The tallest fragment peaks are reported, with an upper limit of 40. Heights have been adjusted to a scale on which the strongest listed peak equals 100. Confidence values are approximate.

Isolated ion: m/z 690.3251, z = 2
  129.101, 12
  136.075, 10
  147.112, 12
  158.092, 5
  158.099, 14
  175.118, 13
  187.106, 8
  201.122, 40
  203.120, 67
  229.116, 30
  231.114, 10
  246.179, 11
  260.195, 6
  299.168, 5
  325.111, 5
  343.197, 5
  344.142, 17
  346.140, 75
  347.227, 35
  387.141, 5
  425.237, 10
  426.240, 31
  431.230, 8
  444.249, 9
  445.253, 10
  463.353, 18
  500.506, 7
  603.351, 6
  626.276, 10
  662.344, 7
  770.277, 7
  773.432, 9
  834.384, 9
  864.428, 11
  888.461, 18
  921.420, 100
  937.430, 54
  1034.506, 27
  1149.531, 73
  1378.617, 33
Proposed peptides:
- MVDISGDEASLSR (prob. 99%)
Molecular formula: C55H94N16O23S | Error: -3.0 ppm | Matched intensity: 55% | Bonds covered: 6 of 12 | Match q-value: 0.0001 | Measured neutral mass: 1378.636 Da
Annotated peaks:
| m/z | ion |
|---|---|
| 158.09 | y1-NH3 |
| 175.12 | y1 |
| 201.12 | int IS |
| 203.12 | a2 |
| 229.12 | int DI |
| 231.11 | b2 |
| 346.14 | b3 |
| 444.25 | y4-H2O |
| 662.34 | y6 |
| 834.38 | y8 |
| 921.42 | y9 |
| 1034.51 | y10 |
| 1149.53 | y11 |

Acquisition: The material is from Arabidopsis thaliana. Co-immunoprecipitation with anti-YFP beads coupled to shotgun proteomics was used to identify proteins bound to the plastid protein MKIP1 in Arabidopsis lines expressing MKIP1-YFP, with untransformed wild-type (Col-0) plants as controls. Three independent experiments with multiple replicate plants were analysed separately. The sample: strain: Col-0; extract: anti-YFP co-immunoprecipitate. Protease: trypsin. Run on Q Exactive. Peaks come from MaxQuant's processed lists, in which most multiply charged fragments are given as 1+.